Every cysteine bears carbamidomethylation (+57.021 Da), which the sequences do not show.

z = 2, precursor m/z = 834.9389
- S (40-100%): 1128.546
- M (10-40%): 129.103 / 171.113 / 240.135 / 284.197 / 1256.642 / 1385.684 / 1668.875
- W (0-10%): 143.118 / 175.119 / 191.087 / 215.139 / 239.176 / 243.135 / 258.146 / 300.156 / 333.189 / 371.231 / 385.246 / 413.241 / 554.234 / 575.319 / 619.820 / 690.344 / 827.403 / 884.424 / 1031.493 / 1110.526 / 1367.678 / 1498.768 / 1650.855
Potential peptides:
- AVIEKPFGHDLESAR, 0.99
Modifications: none; Elemental formula: C74H117N21O23; Monoisotopic mass: 1667.8631 Da; Mass error: +0.1 ppm; Share of listed intensity explained: 91%; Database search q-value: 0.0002; Source protein: Glucose-6-phosphate 1-dehydrogenase (zwf, A0ABY3ZA83); Location: 165-179; Order not fixed by the main ion series: A1-V2, L11-E12, S13-A14
What each peak is: {"143.12": "a2", "171.11": "b2", "175.12": "y1", "215.14": "int. IE-CO", "240.14": "int. EK-H2O", "243.14": "int. IE", "258.15": "int. EK", "284.20": "b3", "333.19": "y3", "371.23": "int. IEK", "385.25": "a4", "413.24": "b4", "554.23": "int. PFGHD", "575.32": "y5", "619.82": "y11-H2O++", "690.34": "y6", "827.40": "y7", "884.42": "y8", "1031.49": "y9", "1110.53": "y10-H2O", "1128.55": "y10", "1256.64": "y11", "1367.68": "y12-H2O", "1385.68": "y12", "1498.77": "y13", "1668.88": "precursor"}

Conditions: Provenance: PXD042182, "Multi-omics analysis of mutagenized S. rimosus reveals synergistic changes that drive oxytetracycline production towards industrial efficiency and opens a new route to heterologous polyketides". The sample was sourced from Streptomyces rimosus subsp. rimosus. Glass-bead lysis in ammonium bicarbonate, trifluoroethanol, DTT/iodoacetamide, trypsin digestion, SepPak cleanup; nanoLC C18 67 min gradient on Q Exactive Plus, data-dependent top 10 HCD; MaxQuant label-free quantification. Experimental condition: material: cells. The peptides result from digestion with trypsin. These are deconvoluted peaks, so an ion of higher charge, the precursor included, can appear at its 1+ m/z.